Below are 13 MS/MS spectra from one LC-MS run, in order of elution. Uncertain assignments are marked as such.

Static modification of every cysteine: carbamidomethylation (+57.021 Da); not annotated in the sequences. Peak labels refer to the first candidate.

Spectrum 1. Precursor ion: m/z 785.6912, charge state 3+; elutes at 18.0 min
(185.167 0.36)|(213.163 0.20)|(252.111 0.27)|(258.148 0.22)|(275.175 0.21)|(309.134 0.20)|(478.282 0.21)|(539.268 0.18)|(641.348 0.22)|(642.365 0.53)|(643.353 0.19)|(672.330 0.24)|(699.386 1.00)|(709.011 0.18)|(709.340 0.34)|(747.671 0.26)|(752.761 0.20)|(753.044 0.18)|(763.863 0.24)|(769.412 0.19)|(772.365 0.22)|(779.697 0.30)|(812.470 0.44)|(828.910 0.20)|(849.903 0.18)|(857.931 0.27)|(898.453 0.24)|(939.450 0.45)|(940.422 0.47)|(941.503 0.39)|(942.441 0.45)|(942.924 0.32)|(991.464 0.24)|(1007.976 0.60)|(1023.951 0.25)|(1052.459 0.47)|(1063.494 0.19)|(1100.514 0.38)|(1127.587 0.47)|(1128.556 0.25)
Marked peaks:
y9²⁺: 539.268
y14²⁺: 763.863
y19²⁺: 942.441
y20²⁺ +Y: 1023.951
y21²⁺ +G: 1052.459
y22³⁺ +H: 747.671
b3 +GGH: 252.111
b4 +G: 309.134
y5-NH3: 672.330
Peptide matches:
  GGHGYGGAGDASSGFHGGHFVHMR: 0.60

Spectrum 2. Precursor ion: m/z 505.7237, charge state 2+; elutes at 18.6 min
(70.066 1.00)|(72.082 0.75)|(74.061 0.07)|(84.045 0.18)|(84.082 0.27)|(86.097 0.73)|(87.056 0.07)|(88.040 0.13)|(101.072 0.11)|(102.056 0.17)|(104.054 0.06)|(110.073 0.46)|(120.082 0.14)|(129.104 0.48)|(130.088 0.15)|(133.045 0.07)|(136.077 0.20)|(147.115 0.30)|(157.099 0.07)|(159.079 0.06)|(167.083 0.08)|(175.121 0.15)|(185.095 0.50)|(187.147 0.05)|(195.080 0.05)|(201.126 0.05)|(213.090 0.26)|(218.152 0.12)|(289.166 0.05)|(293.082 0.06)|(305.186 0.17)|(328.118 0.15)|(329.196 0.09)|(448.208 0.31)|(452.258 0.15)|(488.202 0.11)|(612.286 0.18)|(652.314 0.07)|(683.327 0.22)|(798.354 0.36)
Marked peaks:
y1 +K: 147.115
y2 +A: 218.152
y3 +S: 305.186
y4 +F: 452.258
y5 +C: 612.286
y6 +A: 683.327
y7 +D: 798.354
y8²⁺ +P: 448.208
b2 +DP: 213.090
b3 +D: 328.118
y1-H2O: 129.104
y1-NH3: 130.088
y2-NH3: 201.126
b2-H2O: 195.080
a1: 88.040
a2: 185.095
int. SA: 159.079
immonium P: 70.066
immonium K-NH3: 84.082
immonium F: 120.082
immonium C(cam): 133.045
Peptide matches:
  DPDACFSAK: 0.99
Intensity explained: 59%

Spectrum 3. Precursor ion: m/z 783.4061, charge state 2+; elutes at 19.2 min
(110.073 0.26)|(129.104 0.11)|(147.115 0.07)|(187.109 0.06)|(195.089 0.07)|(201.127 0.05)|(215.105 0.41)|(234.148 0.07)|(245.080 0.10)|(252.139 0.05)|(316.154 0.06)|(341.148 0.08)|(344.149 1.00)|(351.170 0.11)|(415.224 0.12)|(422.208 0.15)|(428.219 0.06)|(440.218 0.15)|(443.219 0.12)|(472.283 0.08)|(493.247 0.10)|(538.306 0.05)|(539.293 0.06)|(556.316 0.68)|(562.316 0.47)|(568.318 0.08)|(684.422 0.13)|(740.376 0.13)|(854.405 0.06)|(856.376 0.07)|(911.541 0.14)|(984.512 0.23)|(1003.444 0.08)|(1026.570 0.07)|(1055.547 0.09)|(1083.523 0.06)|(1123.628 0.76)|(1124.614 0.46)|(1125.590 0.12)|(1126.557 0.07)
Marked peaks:
y1 +K: 147.115
y4 +PVE: 472.283
y10: 984.512
y11 +A: 1055.547
b5: 440.218
y1-H2O: 129.104
b4-H2O: 351.170
b5-H2O: 422.208
b6-H2O: 493.247
Peptide matches:
  EPAAAAAPEAGASPVEK: 0.90
Intensity explained: 15%

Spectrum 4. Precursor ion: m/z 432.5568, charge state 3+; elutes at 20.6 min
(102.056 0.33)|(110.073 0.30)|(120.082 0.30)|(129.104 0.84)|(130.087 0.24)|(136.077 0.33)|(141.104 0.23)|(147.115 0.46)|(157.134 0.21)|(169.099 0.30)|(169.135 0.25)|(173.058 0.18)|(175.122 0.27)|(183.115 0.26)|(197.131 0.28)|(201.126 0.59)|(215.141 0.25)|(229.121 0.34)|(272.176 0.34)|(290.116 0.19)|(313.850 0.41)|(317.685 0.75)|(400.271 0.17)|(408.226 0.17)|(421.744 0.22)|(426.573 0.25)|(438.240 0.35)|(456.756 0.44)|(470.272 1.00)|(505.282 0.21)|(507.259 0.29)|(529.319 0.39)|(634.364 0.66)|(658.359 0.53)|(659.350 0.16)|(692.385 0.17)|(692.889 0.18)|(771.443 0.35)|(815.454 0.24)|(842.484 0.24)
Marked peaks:
y1 +K: 147.115
y7: 815.454
y7²⁺: 408.226
y8²⁺ +P: 456.756
y9²⁺ +P: 505.282
b2 +DG: 173.058
y1-H2O: 129.104
y1-NH3: 130.087
immonium H: 110.073
immonium F: 120.082
Peptide matches:
  DGNPPPHFSISK: 0.90
Intensity explained: 25%

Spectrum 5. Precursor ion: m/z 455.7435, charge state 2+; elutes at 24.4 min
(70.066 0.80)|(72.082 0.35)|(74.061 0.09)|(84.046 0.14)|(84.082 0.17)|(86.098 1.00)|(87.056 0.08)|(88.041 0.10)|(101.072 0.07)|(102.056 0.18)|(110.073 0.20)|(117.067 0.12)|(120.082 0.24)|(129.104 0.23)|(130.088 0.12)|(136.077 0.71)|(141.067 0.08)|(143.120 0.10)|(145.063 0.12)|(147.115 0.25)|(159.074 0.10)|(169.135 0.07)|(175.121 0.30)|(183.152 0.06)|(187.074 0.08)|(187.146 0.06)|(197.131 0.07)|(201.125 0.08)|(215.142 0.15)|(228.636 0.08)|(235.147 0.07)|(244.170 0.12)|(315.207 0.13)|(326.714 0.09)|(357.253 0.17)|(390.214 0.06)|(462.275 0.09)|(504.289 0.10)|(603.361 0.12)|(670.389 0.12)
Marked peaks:
y1 +K: 147.115
y3 +PA: 315.207
y4 +F: 462.275
b2 +GE: 187.074
y1-H2O: 129.104
y1-NH3: 130.088
y2-NH3: 201.125
a2: 159.074
immonium P: 70.066
immonium V: 72.082
immonium E-H2O: 84.046
immonium K-NH3: 84.082
immonium E: 102.056
immonium F: 120.082
immonium Y: 136.077
Peptide matches:
  GEYVFPAK: 0.50

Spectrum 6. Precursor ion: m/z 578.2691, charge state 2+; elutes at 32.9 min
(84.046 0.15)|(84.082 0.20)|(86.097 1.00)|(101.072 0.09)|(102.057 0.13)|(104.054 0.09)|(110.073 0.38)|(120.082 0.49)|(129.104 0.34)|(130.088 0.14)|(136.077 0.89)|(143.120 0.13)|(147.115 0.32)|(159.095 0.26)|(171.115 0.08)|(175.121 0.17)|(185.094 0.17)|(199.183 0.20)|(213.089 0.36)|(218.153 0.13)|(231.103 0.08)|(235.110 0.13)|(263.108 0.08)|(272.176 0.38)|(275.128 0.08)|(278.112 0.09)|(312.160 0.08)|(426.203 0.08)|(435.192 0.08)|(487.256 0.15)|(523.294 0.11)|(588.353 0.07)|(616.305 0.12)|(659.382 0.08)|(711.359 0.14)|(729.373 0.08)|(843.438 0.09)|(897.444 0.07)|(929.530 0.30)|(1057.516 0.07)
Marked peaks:
y1 +K: 147.115
y5: 523.294
y7 +GM: 711.359
y8 +W: 897.444
y1-H2O: 129.104
y1-NH3: 130.088
a1: 102.057
int. GGY: 278.112
immonium E-H2O: 84.046
immonium K-NH3: 84.082
immonium M: 104.054
immonium Y: 136.077
Peptide matches:
  EEWGMGGYVK: 0.75

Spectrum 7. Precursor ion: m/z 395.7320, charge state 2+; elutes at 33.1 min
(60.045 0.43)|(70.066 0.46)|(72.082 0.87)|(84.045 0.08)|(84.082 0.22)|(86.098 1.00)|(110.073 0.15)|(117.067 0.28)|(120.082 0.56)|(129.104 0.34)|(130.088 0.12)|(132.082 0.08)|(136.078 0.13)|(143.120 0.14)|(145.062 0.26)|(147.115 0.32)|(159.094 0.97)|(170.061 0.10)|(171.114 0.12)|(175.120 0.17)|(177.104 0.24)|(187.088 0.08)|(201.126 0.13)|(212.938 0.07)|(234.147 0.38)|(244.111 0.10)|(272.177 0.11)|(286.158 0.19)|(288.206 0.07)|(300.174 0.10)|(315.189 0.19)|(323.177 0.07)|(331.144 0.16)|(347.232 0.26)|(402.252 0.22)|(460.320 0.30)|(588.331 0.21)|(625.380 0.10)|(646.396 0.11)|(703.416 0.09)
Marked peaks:
y1 +K: 147.115
y2 +S: 234.147
y3 +L: 347.232
y4 +I: 460.320
y5 +W: 646.396
y6 +G: 703.416
b2 +SG: 145.062
b3 +W: 331.144
y1-H2O: 129.104
y1-NH3: 130.088
y5-NH3²⁺: 315.189
a1: 60.045
a2: 117.067
int. LS: 201.126
int. GW: 244.111
int. WI-CO: 272.177
int. WI: 300.174
immonium K-NH3: 84.082
immonium L/I: 86.098
immonium W: 159.094
Peptide matches:
  SGWILSK: 0.99
Intensity explained: 59%

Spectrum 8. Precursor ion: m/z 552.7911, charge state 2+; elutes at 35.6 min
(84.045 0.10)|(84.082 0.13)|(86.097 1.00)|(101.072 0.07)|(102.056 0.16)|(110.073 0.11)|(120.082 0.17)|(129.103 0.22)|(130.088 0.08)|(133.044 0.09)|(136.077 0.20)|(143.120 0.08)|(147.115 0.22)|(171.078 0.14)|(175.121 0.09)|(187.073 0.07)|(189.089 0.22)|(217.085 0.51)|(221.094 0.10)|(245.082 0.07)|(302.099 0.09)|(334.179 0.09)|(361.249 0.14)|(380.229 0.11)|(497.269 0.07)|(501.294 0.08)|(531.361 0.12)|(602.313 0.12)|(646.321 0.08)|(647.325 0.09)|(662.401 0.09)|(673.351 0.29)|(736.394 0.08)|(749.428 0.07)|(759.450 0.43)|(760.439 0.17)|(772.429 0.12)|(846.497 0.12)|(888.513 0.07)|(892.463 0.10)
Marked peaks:
y1 +K: 147.115
y3 +TL: 361.249
y5 +GI: 531.361
y6 +M: 662.401
y7 +P: 759.450
y7²⁺: 380.229
b2 +TD: 217.085
y1-H2O: 129.103
y1-NH3: 130.088
a2: 189.089
int. DE: 245.082
immonium E-H2O: 84.045
immonium K-NH3: 84.082
immonium L/I: 86.097
immonium E: 102.056
Peptide matches:
  TDEPMGITLK: 0.99
Intensity explained: 57%

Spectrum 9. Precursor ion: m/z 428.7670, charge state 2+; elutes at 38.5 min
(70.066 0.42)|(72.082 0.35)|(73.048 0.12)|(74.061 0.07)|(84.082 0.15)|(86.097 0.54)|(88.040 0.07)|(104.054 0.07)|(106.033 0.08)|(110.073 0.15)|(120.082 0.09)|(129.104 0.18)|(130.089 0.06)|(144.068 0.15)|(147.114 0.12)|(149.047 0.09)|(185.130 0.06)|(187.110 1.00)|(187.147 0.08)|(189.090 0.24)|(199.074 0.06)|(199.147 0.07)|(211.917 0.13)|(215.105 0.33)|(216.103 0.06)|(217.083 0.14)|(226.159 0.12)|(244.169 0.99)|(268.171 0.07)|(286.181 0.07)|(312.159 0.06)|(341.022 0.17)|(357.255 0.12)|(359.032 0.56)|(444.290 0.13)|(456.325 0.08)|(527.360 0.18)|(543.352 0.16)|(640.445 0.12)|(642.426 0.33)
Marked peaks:
y1 +K: 147.114
y2 +P: 244.169
y3 +L: 357.255
y4 +S: 444.290
y5 +V: 543.352
y6 +V: 642.426
b2 +DV: 215.105
y1-H2O: 129.104
y1-NH3: 130.089
y2-H2O: 226.159
a1: 88.040
a2: 187.110
a3: 286.181
int. VV: 199.147
immonium P: 70.066
immonium V: 72.082
immonium K-NH3: 84.082
immonium L/I: 86.097
Peptide matches:
  DVVVSLPK: 0.99
Intensity explained: 65%

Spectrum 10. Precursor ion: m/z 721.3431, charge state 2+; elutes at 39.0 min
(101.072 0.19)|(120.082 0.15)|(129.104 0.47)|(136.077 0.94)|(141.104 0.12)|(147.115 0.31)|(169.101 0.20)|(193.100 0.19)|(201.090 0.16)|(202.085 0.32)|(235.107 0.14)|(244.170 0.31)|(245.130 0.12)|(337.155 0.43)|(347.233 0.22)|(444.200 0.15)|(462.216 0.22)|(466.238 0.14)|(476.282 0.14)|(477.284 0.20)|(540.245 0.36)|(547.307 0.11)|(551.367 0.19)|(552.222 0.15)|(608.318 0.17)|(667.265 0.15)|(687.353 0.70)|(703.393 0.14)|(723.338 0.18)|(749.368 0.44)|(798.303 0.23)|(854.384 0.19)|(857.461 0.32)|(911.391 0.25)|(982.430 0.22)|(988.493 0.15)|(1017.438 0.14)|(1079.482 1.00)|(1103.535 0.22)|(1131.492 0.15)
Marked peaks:
y3 +YQR: 466.238
y6 +PAD: 749.368
a2: 235.107
immonium Q: 101.072
immonium F: 120.082
immonium Y: 136.077
Peptide matches:
  DFSTEIPADYQR: 0.25

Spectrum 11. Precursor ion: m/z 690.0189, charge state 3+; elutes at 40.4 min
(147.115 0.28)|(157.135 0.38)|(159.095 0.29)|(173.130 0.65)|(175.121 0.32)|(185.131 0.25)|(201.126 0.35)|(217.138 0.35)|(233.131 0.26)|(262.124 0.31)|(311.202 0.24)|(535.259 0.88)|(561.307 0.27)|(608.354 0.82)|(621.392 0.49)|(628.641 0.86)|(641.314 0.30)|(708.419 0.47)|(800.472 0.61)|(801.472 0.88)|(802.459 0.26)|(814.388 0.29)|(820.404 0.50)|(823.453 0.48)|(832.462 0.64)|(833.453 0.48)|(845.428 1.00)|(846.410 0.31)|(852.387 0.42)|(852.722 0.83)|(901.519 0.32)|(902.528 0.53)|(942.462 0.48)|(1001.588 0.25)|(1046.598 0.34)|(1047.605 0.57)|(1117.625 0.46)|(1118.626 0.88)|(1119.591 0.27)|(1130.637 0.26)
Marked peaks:
y1 +R: 175.121
y5: 621.392
y5²⁺: 311.202
y6 +S: 708.419
y7 +D: 823.453
y13²⁺: 820.404
y15²⁺ +PF: 942.462
y15³⁺: 628.641
b2 +IA: 185.131
a2: 157.135
immonium W: 159.095
Peptide matches:
  IAPFKEEDEWDSPHIVR: 0.90
Intensity explained: 25%

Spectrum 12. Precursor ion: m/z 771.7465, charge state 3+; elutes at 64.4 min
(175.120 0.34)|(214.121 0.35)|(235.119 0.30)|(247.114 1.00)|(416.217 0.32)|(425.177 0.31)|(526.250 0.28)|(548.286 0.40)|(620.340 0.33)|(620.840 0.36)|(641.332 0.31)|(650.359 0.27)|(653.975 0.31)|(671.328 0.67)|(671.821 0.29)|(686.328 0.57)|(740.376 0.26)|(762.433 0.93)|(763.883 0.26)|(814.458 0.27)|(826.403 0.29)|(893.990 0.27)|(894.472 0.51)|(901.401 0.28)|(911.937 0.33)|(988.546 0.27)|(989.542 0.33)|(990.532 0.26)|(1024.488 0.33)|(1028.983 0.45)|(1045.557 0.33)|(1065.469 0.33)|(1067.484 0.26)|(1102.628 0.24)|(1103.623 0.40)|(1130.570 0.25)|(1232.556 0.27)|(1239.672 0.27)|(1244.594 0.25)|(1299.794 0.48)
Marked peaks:
y4: 416.217
y6 +PQ: 641.332
y10: 1045.557
y12 +PP: 1239.672
y12²⁺: 620.340
y17²⁺: 893.990
b5: 526.250
y12²⁺ 13C: 620.840
Peptide matches:
  EEPGLPPQPQPPPPPLPQPGDK selected as M+1: 0.55

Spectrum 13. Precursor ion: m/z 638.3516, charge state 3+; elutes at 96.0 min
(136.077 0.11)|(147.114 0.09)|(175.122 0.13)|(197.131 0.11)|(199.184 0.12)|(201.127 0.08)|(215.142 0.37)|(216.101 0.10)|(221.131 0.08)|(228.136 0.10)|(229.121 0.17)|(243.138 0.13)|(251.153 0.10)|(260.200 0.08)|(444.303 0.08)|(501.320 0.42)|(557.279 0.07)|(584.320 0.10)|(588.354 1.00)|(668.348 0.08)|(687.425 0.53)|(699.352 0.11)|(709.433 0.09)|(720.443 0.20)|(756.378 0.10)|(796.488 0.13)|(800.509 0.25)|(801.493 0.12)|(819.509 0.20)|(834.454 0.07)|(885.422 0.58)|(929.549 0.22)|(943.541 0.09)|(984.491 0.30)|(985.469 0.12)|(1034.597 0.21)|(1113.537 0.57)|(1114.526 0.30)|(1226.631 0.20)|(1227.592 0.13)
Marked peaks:
y1 +R: 175.122
y4 +VVA: 444.303
y5 +G: 501.320
y6 +S: 588.354
y7 +V: 687.425
y8 +L: 800.509
y9 +E: 929.549
b2 +HL: 251.153
b5 +GYL: 584.320
b6 +D: 699.352
b7 +G: 756.378
b8 +E: 885.422
b9 +V: 984.491
b10 +E: 1113.537
b11 +L: 1226.631
b16²⁺: 834.454
int. LD-CO: 201.127
int. EL-CO: 215.142
int. LD: 229.121
int. EL: 243.138
immonium Y: 136.077
Peptide matches:
  HLGYLDGEVELVSGVVAR: 0.99
Intensity explained: 70%

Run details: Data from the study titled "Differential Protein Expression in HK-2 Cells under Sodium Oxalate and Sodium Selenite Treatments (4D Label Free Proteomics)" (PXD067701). Species: Homo sapiens. Protease for the digest: trypsin. These are HCD spectra acquired on Q Exactive.